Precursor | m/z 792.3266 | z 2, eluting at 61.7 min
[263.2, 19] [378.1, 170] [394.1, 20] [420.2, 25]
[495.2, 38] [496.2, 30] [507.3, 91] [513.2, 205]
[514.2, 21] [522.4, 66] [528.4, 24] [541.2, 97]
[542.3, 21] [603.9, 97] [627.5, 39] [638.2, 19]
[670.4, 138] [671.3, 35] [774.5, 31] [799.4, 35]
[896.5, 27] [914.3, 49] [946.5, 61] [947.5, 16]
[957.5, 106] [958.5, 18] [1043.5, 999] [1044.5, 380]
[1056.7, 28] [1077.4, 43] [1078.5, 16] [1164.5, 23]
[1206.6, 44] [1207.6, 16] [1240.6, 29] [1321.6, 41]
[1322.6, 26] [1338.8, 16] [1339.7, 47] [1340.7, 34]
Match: FDDYPFEYSGGMR - firm
Modifications: none | Elemental formula: C72H94N16O23S | Calculated mass: 1582.6398 Da | Mass error: -0.8 ppm | Share of listed intensity explained: 85% | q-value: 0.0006 | Source protein: Oligopeptide transport system ATP-binding protein (SAMN02745229_00300, A0A1M5QFY1) | Measured neutral mass: 1582.639 Da | Stretches of unproven order: F1-D2, G10-R13
Annotation:
[263.2, 19](b2) [378.1, 170](b3) [394.1, 20](?) [420.2, 25](y4)
[495.2, 38](?) [496.2, 30](?) [507.3, 91](y5) [513.2, 205](a4)
[514.2, 21](?) [522.4, 66](y9++) [528.4, 24](?) [541.2, 97](b4)
[542.3, 21](b4 isotope) [603.9, 97](y10++) [627.5, 39](?) [638.2, 19](b5)
[670.4, 138](y6) [671.3, 35](y6 isotope) [774.5, 31](?) [799.4, 35](y7)
[896.5, 27](b7-H2O) [914.3, 49](b7) [946.5, 61](y8) [947.5, 16](y8 isotope)
[957.5, 106](?) [958.5, 18](?) [1043.5, 999](y9) [1044.5, 380](y9 isotope)
[1056.7, 28](?) [1077.4, 43](b8) [1078.5, 16](b8 isotope) [1164.5, 23](b9)
[1206.6, 44](y10) [1207.6, 16](y10 isotope) [1240.6, 29](?) [1321.6, 41](y11)
[1322.6, 26](y11 isotope) [1338.8, 16](?) [1339.7, 47](?) [1340.7, 34](?)

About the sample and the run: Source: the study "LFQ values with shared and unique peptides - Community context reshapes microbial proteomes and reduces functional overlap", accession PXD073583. Sample details: medium: YCFA medium. Digested with trypsin. Fragmentation was carried out by CID. Fragments were measured at unit resolution, so match them within 0.5 m/z.